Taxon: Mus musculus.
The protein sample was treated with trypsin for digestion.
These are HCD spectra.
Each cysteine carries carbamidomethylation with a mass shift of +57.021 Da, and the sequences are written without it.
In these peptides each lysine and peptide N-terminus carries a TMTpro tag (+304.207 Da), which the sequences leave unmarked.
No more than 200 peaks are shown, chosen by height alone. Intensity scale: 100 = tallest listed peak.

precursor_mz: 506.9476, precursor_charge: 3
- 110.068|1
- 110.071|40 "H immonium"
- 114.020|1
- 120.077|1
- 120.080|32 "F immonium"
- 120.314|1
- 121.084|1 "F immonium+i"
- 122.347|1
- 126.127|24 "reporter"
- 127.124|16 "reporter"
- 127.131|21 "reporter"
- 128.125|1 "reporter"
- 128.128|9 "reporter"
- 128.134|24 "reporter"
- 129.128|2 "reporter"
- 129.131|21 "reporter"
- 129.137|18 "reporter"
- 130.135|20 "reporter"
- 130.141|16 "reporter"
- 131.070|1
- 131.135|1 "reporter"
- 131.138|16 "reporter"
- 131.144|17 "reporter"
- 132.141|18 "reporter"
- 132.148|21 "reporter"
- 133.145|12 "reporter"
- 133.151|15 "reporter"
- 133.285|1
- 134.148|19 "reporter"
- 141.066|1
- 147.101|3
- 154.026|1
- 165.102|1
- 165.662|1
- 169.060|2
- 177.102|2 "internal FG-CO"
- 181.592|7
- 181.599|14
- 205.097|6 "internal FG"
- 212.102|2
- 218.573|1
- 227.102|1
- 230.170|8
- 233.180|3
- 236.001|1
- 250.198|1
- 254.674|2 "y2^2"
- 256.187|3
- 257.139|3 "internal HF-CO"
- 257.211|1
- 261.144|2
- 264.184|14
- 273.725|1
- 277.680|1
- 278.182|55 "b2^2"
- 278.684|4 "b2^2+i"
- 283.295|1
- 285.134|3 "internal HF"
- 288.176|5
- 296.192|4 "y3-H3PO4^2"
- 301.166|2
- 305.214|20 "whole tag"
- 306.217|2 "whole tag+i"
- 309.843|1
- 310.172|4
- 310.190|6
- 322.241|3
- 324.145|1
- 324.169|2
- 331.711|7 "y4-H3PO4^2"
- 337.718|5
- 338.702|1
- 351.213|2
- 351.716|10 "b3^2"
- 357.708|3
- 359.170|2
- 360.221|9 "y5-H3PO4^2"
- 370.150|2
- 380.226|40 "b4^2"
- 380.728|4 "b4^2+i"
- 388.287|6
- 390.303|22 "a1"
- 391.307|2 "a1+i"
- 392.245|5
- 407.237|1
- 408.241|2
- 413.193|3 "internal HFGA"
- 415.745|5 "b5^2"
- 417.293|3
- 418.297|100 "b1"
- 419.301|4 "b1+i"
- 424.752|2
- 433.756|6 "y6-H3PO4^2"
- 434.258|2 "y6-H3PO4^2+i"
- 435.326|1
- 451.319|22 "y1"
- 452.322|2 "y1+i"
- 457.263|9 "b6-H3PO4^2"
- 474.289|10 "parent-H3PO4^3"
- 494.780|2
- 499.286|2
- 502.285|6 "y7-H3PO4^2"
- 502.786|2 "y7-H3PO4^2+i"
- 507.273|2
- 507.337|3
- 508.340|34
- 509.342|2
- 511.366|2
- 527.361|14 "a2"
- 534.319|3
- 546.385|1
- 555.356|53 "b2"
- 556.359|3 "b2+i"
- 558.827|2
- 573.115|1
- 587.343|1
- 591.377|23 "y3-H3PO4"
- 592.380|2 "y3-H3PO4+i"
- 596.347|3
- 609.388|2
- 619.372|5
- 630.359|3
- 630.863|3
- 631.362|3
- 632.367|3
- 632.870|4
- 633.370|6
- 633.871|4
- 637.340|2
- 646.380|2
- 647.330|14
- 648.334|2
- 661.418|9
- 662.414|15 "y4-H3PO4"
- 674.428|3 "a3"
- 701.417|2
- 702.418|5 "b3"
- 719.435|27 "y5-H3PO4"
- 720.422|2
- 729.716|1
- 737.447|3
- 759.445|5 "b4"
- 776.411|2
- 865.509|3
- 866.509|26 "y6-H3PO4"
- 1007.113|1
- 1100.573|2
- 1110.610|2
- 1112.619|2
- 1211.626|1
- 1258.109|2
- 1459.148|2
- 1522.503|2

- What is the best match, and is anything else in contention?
  IHFGAT[Phospho]GK 99%

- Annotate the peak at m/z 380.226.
  You are looking at b4^2 at m/z 380.226, which corresponds to the first 4 residues (IHFG), charge 2+.

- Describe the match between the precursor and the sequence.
  -2.8 ppm, based on a calculated m/z of 506.9490.

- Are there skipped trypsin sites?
  No, none.

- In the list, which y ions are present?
  y1 and y2.